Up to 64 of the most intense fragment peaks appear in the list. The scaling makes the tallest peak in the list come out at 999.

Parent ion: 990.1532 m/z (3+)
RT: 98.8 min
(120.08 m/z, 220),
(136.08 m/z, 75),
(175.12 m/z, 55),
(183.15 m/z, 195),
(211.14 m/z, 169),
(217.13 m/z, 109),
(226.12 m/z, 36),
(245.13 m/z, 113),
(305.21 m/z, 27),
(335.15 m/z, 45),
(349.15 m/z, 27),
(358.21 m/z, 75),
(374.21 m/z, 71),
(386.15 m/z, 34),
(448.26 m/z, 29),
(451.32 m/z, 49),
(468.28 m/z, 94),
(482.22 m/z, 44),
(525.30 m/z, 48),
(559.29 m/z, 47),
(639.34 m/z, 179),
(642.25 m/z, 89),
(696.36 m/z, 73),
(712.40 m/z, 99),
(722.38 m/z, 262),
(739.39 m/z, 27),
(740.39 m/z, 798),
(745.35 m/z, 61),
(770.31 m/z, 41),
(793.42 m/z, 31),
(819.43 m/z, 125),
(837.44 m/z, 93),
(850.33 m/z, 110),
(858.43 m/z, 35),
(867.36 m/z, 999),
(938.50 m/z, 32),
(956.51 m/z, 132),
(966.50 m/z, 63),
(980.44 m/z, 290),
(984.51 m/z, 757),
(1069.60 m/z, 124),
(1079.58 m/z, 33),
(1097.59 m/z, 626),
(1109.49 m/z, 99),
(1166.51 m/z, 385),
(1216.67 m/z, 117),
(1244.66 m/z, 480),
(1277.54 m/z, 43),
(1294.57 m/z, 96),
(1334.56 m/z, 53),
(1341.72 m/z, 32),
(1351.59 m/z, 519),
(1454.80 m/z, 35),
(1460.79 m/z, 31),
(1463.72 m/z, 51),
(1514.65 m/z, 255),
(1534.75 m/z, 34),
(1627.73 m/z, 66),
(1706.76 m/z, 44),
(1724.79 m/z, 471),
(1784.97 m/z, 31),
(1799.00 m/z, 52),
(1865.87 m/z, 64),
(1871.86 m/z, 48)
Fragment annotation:
120.08,Imm-F
136.08,Imm-Y
175.12,y1
183.15,int. PL-CO
211.14,int. PL
217.13,int. PF-CO
226.12,int. PQ
245.13,int. PF
305.21,whole tag
335.15,y2
349.15,int. YGQ
358.21,int. PFL
374.21,int. PLY
386.15,int. PQC[Carbamidomethyl]
468.28,b1
482.22,y3
525.30,b2
559.29,int. PLYGQ
639.34,b3
642.25,y4
712.40,a4
722.38,b4-H2O
740.39,b4
770.31,y5
819.43,b5-H2O
837.44,b5
850.33,y6-NH3
867.36,y6
956.51,a6
966.50,b6-H2O
980.44,y7
984.51,b6
1069.60,a7
1079.58,b7-H2O
1097.59,b7
1109.49,y8
1166.51,y9
1216.67,a8
1244.66,b8
1277.54,y10-NH3
1294.57,y10
1334.56,y11-NH3
1341.72,b9
1351.59,y11
1454.80,b10
1514.65,y12
1627.73,y13
1706.76,y14-H2O
1724.79,y14
1871.86,y15
Interpretation: [TMTpro]-YGNTPFLFPLYGQGELPQC[Carbamidomethyl]FC[Carbamidomethyl]R
Conf.: almost certain, 99%
Mods: a TMTpro tag on the N-terminus, carbamidomethylation on C19 and carbamidomethylation on C21
Theoretical neutral mass: 2967.4372 Da
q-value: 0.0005
Protein match: Rab proteins geranylgeranyltransferase component A 1 (Chm, P37727)
Taxon: Rattus norvegicus
Measured neutral mass: 2967.438 Da
Order not shown by the fragments: none

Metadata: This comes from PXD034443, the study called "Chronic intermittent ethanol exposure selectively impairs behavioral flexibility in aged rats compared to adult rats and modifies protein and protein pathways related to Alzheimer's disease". Sampled organism(s): Rattus norvegicus. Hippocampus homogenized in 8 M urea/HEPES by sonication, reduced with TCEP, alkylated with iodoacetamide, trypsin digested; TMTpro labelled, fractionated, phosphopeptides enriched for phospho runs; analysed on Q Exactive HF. Conditions of this sample: material: hippocampus; time: aged (70 weeks old at start); tmt mix: ethanol gavage and water gavage rats; fraction: 5. Proteins were digested with trypsin. The peptides were measured on Q Exactive HF.